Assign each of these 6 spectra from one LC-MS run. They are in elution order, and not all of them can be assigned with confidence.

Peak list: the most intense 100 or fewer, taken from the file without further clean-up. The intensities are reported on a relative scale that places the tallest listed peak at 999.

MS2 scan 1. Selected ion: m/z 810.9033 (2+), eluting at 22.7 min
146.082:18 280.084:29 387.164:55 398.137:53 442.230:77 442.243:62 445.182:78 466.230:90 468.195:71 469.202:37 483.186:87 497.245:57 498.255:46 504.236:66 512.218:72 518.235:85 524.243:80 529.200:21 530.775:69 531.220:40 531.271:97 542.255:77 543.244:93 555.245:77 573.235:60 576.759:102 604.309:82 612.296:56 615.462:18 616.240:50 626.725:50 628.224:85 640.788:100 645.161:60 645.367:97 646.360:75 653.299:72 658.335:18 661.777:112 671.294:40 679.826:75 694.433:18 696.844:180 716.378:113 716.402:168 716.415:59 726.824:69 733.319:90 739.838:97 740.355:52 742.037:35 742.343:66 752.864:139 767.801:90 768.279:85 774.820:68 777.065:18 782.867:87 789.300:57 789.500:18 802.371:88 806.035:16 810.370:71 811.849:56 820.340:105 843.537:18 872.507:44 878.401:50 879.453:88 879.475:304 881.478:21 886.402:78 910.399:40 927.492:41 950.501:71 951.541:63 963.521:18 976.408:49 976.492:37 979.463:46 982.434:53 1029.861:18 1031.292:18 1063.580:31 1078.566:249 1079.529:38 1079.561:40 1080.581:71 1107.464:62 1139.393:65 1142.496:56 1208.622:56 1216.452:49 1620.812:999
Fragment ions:
mz,ion
645.367,y5
716.402,y6
879.475,y7
950.501,y8
1078.566,y9
604.309,y10²⁺
696.844,y12²⁺
543.244,b5
671.294,b6
742.343,b7
530.775,y9-H2O²⁺
531.271,y9-NH3²⁺
752.864,y13-NH3²⁺
653.299,b6-H2O
1079.561,y9 M+1
Possible peptides:
  VENAEQAYADAVK(cam)R (0.70)
  other (0.30)

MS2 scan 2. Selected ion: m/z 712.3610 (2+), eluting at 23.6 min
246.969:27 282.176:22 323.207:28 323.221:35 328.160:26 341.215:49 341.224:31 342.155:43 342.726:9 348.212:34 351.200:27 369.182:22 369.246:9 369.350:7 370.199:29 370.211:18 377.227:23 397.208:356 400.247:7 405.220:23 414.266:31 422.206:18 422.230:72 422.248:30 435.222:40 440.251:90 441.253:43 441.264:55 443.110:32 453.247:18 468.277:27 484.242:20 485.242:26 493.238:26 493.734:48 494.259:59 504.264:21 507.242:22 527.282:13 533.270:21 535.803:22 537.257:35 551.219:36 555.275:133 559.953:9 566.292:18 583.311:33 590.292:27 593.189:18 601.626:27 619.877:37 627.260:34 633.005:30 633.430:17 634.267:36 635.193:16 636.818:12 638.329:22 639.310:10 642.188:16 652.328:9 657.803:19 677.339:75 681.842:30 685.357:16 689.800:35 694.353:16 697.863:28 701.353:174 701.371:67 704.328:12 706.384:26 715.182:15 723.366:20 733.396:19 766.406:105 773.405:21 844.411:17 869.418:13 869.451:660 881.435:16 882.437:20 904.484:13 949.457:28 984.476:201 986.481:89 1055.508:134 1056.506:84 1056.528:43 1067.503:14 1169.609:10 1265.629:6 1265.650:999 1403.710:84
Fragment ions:
mz,ion
533.270,y5
701.353,y7
869.451,y9
435.222,y9²⁺
984.476,y10
1055.508,y11
1265.650,y13
440.251,b5
555.275,b6
652.328,b7
723.366,b8
351.200,b4-H2O
537.257,b6-H2O
527.282,a6
397.208,PLAD internal
494.259,PLADP internal
441.253,b5 M+1
1056.506,y11 M+1
Possible peptides:
  ASPLADPAPAADTAR (0.90)
Formula: C60H98N18O22
Calculated mass: 1422.7103 Da

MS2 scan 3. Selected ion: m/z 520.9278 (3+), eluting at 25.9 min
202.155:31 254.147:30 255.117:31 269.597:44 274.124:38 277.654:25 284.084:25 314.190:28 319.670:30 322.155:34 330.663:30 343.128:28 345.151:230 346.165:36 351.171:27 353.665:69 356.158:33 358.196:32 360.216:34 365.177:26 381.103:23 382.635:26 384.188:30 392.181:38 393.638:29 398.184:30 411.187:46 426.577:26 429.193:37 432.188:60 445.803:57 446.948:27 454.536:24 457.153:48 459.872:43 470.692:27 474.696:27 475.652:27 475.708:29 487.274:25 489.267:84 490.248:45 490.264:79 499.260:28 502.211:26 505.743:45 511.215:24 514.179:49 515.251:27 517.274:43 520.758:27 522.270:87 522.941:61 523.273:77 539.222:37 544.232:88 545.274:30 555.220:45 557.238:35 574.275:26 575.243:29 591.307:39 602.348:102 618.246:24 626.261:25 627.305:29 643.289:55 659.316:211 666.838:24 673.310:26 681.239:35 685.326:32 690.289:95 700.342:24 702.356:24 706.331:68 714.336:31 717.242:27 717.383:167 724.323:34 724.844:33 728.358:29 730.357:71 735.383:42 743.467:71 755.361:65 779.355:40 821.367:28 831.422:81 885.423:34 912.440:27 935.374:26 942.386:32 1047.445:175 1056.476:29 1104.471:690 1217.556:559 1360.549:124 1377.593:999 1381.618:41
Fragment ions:
mz,ion
489.267,y5
602.348,y6
717.383,y7
831.422,y8
432.188,b3
545.274,b4
659.316,b5
730.357,b6
700.342,y7-NH3
885.423,y9-NH3
942.386,b8-NH3
702.356,a6
515.251,p-NH3³⁺
Possible peptides:
  MK(cam)DLNANDLEAAAK (0.20)
  (cam)-MKDLNANDLEAAAK (0.10)
  (cam)-MKDLNANDIEAAAK (0.10)
  other (0.60)

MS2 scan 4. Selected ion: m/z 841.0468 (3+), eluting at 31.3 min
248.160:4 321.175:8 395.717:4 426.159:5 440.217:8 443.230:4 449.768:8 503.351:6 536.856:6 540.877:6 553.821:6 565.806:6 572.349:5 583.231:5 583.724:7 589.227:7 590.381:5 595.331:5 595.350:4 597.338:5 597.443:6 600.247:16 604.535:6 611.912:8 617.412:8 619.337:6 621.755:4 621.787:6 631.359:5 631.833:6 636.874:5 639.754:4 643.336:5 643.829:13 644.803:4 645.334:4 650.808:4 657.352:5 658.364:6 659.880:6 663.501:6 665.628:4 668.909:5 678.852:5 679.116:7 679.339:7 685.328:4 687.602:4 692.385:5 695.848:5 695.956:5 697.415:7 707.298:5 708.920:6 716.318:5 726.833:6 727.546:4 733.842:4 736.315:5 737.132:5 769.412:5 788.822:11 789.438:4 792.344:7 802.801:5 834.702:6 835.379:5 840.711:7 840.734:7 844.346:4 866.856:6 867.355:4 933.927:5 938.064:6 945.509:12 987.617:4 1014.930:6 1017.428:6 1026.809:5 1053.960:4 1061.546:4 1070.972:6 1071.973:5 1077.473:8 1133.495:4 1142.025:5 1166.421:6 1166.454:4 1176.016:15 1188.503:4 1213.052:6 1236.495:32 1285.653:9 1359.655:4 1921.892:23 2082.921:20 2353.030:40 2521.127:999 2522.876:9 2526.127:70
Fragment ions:
mz,ion
248.160,y2
945.509,y9
1285.653,y13
643.336,y13²⁺
678.852,y14²⁺
1921.892,y20
2353.030,y24
440.217,b5
600.247,b6
583.231,b12²⁺
1236.495,b13
788.822,b17²⁺
866.856,b19²⁺
736.315,b8-H2O
835.379,p-NH3³⁺
2521.127,p
867.355,b19²⁺ M+1
Possible peptides:
  PAAEAC(cam)GPGC(cam)GHAPGADGVPALEMTK (0.60)
  other (0.40)

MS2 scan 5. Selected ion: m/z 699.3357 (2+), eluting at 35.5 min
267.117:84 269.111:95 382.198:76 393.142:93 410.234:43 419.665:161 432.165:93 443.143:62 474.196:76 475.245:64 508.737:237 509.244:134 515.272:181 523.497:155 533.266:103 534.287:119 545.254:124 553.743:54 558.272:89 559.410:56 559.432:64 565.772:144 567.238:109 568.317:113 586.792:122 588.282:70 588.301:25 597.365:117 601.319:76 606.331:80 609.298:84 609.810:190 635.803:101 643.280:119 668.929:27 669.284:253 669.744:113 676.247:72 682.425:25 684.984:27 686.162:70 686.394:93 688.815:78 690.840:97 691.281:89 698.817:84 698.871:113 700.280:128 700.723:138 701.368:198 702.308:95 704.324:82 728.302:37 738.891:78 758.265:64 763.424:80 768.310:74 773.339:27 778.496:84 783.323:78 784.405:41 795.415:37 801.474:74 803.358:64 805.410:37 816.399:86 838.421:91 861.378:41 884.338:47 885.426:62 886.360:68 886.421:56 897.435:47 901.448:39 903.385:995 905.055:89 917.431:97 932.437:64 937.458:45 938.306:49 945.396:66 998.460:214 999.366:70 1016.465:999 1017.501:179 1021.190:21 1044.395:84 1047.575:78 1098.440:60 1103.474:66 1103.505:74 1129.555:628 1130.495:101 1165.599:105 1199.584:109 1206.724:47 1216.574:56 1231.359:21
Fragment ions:
mz,ion
269.111,y2
382.198,y3
588.282,b6
903.385,b9
1016.465,b10
508.737,b10²⁺
1129.555,b11
1216.574,b12
886.360,b9-NH3
998.460,b10-H2O
Possible peptides:
  VGGDKMDEAIISY (0.60)
  other (0.40)

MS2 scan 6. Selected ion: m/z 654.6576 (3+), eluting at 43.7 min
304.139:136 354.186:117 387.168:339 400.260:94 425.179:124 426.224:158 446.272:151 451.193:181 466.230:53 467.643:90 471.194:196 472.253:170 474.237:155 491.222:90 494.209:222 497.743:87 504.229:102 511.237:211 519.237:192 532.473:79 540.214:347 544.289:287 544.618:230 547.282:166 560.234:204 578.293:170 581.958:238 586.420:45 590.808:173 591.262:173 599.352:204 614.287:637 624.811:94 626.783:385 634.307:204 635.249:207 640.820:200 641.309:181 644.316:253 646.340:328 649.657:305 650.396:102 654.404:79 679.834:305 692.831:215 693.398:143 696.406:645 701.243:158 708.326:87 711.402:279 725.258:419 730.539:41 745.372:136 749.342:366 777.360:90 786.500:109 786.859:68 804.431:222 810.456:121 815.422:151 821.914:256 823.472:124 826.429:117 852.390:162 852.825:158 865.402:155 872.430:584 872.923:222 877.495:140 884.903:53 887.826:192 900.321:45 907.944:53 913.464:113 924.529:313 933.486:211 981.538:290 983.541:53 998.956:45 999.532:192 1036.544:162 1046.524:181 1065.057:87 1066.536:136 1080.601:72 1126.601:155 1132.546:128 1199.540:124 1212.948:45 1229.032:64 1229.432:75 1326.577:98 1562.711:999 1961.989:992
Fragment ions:
mz,ion
711.402,y7
826.429,y8
872.430,y17²⁺
581.958,y17³⁺
907.944,y18²⁺
1562.711,b15
693.398,y7-H2O
Possible peptides:
  FADPASPTLVVDPVDPGVK plus a potassium ion in place of a proton (+37.956 Da), site not determined (0.40)
  other (0.60)

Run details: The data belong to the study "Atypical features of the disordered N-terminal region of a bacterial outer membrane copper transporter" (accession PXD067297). The sample is from Caulobacter vibrioides NA1000. The digest was prepared with trypsin. Instrument = timsTOF Pro.